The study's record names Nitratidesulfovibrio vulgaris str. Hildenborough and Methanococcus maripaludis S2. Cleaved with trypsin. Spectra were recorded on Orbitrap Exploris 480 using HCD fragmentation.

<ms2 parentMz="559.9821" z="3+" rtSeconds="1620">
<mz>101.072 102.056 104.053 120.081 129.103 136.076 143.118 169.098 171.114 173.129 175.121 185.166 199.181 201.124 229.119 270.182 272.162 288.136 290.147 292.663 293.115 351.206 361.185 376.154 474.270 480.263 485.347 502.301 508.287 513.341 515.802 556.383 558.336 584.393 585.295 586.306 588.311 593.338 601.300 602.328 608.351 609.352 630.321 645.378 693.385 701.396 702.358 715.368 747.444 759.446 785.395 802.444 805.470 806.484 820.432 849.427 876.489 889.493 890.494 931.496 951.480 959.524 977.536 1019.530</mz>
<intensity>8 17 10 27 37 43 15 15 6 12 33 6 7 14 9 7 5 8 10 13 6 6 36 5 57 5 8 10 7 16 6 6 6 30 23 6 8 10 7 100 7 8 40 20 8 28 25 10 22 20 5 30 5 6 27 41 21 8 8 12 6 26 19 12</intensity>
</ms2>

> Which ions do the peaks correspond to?
175.121 = y_1 +R; 290.147 = y_2 +D; 361.185 = y_3 +A; 474.270 = y_4 +L; 602.328 = y_5 +Q; 701.396 = y_6 +V; 351.206 = y_6^2; 802.444 = y_7 +T; 931.496 = y_8 +E; 513.341 = b_5; 747.444 = b_7 +AY; 876.489 = b_8 +E; 977.536 = b_9 +T; 585.295 = y_5-NH3; 292.663 = y_5-H2O^2; 959.524 = b_9-H2O; 480.263 = b_9-H2O^2; 485.347 = a_5; 143.118 = internal GI-CO; 171.114 = internal GI; 173.129 = internal TV-CO; 201.124 = internal TV; 272.162 = internal ITG; 293.115 = internal YE; 101.072 = immonium Q; 102.056 = immonium E; 136.076 = immonium Y

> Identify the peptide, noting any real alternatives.
KITGIAYETVQLADR (prob. 99%)

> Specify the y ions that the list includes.
y1, y2, y3, y4, y5, y6, y7 and y8.